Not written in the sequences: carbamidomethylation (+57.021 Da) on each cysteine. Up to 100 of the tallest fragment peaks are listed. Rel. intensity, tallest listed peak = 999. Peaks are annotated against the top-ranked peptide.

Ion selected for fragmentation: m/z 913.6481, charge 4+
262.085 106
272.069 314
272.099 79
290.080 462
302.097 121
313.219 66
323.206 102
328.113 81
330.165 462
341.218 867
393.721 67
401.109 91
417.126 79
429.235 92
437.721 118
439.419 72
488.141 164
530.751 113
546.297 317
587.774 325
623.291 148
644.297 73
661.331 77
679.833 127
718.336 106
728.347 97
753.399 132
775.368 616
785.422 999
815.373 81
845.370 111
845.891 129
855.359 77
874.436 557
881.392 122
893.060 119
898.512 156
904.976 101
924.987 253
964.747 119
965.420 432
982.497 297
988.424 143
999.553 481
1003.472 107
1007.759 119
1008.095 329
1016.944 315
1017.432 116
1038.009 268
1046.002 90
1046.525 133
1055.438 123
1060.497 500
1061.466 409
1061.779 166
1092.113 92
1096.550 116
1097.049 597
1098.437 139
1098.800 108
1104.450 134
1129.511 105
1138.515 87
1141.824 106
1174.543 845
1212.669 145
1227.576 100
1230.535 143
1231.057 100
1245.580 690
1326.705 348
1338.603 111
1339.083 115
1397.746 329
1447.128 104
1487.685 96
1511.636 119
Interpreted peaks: 341.218 (b3), 1174.543 (y11), 1245.580 (y12), 775.368 (y7), 874.436 (y8), 1060.497 (y10), 290.080 (internal EC), 1008.095 (y29³⁺ iso1), 587.774 (y11²⁺), 546.297 (y4), 1016.944 (y20²⁺), 272.069 (internal EC-H2O), 623.291 (y12²⁺), 988.424 (y19²⁺), 1230.535 (y24²⁺), 679.833 (y13²⁺), 964.747 (y28³⁺), 1007.759 (y29³⁺), 437.721 (y8²⁺), 530.751 (y10²⁺), 1338.603 (y26²⁺), 1003.472 (y9), 1141.824 (y32³⁺), 262.085 (internal EC-CO), 718.336 (y6), 1129.511 (y22-NH3²⁺), 323.206 (b3-H2O), 1227.576 (y12-H2O), 1487.685 (y14), 661.331 (y5), 644.297 (y5-NH3), 313.219 (a3)
Likeliest peptide: NLLECESESEGQNKGGNDSDELANGEVGGDRNEK at M+1, probability 80%; alternatively NLLECESESEGQN(deam)KGGNDSDELANGEVGGDRNEK, probability 5%; alternatively something else, probability 15%
The 1 Da shift has two readings: isotope or deamidation.
Protein: Transport and Golgi organization protein 1 homolog (MIA3, Q5JRA6)
Protein positions: 1413-1446
Organism: Homo sapiens
Measured neutral mass: 3650.563 Da (M+1 peak)

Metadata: Biological source: Homo sapiens. Sample details: clinical group: rheumatoid arthritis; material: CD14+ monocytes; treatment: tocilizumab; time: 4 months; method: LC-MS/MS Q Exactive. Peptide fragmentation: HCD.